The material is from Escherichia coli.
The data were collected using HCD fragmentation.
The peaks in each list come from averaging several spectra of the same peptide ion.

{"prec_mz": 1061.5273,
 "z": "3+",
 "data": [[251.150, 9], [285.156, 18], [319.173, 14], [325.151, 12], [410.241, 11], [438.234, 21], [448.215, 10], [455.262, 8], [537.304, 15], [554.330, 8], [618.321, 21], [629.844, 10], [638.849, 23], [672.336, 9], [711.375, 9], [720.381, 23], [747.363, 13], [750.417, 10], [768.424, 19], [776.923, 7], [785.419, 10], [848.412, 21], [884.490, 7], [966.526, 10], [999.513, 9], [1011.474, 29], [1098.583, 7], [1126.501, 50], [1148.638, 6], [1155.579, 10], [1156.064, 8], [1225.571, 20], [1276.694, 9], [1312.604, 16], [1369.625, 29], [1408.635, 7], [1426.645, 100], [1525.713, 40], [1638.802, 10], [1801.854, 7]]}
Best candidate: QGVGLVVDPMS[Carbamidomethyl]LQYLVGGSVDYTEGLEGSR
Estimated confidence: high, 99%
Explained intensity: 74%
Source protein: Iron-sulfur cluster insertion protein ErpA (erpA, P0ACC3)
Residues: 65-94
Taxon: Escherichia coli
Order taken from the database: Q1-V3, G4-L5, V7-D8, P9-Q13, G25-L26, G28-R30
Fragment ions: 319.173: y3; 448.215: y4; 618.321: y6; 747.363: y7; 848.412: y8; 1011.474: y9; 1126.501: y10; 1225.571: y11; 1312.604: y12; 1369.625: y13; 1426.645: y14; 1525.713: y15; 1638.802: y16; 1801.854: y17; 285.156: b3; 455.262: b5; 554.330: b6; 768.424: b8; 1408.635: y14-H2O; 325.151: b4-NH3; 438.234: b5-NH3; 537.304: b6-NH3; 750.417: b8-H2O